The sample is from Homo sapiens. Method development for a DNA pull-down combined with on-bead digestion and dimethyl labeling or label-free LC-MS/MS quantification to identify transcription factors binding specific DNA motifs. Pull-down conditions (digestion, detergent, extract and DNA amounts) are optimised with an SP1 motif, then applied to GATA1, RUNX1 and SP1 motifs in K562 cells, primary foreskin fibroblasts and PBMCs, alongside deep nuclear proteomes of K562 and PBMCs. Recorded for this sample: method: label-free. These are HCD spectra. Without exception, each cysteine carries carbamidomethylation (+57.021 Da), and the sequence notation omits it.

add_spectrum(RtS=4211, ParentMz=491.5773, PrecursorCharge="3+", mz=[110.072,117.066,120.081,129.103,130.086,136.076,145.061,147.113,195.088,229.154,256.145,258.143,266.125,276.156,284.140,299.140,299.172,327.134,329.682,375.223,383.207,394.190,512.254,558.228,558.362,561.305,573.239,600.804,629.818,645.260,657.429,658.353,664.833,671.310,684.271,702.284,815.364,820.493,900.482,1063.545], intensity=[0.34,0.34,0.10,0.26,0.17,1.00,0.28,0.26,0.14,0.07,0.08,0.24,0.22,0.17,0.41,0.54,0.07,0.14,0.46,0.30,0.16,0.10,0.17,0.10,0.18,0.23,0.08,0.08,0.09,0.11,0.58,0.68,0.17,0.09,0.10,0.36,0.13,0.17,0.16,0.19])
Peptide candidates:
#1 GSAGHYELPWVEK, 99%
Calculated monoisotopic mass: 1471.7096 Da | Precursor mass error: +0.3 ppm | Intensity explained: 75% | Bonds covered: 10 of 12
Fragment matches:
147.113,y1+ +K
276.156,y2+ +E
375.223,y3+ +V
561.305,y4+ +W
658.353,y5+ +P
329.682,y5++
900.482,y7+ +EL
1063.545,y8+ +Y
600.804,y9++ +H
664.833,y11++ +AG
145.061,b2+ +GS
573.239,b6+
702.284,b7+ +E
815.364,b8+ +L
129.103,y1-H2O+
130.086,y1-NH3+
258.143,y2-H2O+
684.271,b7-H2O+
117.066,a2+
195.088,int GH
256.145,int PW-CO
266.125,int AGH
284.140,int PW
383.207,int PWV
512.254,int PWVE
110.072,immonium H
136.076,immonium Y